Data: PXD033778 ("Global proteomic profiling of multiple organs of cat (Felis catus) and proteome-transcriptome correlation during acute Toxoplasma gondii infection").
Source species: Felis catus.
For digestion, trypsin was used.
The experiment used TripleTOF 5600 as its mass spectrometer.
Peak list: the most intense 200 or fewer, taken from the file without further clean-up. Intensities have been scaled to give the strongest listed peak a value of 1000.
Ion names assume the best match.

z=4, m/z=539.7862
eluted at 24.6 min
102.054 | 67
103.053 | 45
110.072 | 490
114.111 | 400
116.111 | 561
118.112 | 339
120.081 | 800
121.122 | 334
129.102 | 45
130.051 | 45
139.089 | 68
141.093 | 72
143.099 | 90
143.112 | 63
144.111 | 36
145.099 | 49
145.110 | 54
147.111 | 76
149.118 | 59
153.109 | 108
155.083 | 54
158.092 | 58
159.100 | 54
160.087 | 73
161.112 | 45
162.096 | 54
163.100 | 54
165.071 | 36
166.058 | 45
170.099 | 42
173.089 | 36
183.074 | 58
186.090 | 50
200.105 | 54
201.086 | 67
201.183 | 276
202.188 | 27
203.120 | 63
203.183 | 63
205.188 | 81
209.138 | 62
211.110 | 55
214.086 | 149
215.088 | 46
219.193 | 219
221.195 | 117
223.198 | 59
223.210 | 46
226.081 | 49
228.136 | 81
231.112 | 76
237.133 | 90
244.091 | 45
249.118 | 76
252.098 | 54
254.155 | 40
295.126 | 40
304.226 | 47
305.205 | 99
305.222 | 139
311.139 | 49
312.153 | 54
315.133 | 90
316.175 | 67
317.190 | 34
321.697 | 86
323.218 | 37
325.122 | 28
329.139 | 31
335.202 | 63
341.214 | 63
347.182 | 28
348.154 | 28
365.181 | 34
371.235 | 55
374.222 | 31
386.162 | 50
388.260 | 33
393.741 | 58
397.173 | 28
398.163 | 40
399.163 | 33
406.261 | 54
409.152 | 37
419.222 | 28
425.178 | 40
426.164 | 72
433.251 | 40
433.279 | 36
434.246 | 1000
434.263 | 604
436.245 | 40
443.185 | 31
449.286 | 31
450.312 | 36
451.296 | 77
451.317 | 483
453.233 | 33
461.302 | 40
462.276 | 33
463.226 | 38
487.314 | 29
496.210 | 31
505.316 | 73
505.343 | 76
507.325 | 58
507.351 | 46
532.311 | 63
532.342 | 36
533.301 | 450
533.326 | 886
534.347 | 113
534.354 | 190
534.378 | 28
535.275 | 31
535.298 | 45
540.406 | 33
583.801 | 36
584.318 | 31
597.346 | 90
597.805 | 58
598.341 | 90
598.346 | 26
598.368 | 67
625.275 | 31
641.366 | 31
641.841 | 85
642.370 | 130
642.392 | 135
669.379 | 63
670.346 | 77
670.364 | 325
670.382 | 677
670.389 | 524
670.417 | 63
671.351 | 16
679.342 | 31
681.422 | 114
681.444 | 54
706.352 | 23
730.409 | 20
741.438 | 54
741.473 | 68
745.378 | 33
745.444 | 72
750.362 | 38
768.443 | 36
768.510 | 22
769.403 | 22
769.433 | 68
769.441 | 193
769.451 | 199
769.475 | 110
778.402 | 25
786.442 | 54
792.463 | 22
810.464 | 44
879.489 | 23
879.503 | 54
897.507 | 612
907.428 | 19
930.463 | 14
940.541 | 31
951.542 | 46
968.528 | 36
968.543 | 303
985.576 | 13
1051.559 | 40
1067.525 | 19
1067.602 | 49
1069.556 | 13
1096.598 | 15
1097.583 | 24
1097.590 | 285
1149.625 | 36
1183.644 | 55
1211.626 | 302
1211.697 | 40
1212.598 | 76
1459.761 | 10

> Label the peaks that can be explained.
| m/z | ion |
|---|---|
| 451.317 | y1 |
| 434.263 | b1 |
| 533.326 | b2 |
| 670.382 | b3 |
| 769.451 | b4 |
| 897.507 | b5 |
| 968.543 | b6 |
| 1097.590 | b7 |
| 1211.626 | b8 |
| 641.841 | b9^2 |
| 706.352 | b10^2 |
| 534.354 | y2-CH4SO |
| 681.422 | y3-CH4SO |
| 810.464 | y4-CH4SO |
| 879.503 | b5-H2O |
| 597.805 | b8-NH3^2 |
| 406.261 | a1 |
| 642.392 | a3 |
| 1183.644 | a8 |
| 535.275 | prec-H2O^4 |
| 348.154 | internal AEF |
| 443.185 | internal QAEN |
| 102.054 | Imm-E |
| 110.072 | Imm-H |
| 114.111 | tag reporter |
| 116.111 | tag reporter |
| 118.112 | tag reporter |
| 121.122 | tag reporter |

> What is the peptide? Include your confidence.
1. [iTRAQ8plex]-EVHVQAENAEFM[Oxidation]K[iTRAQ8plex] - 99%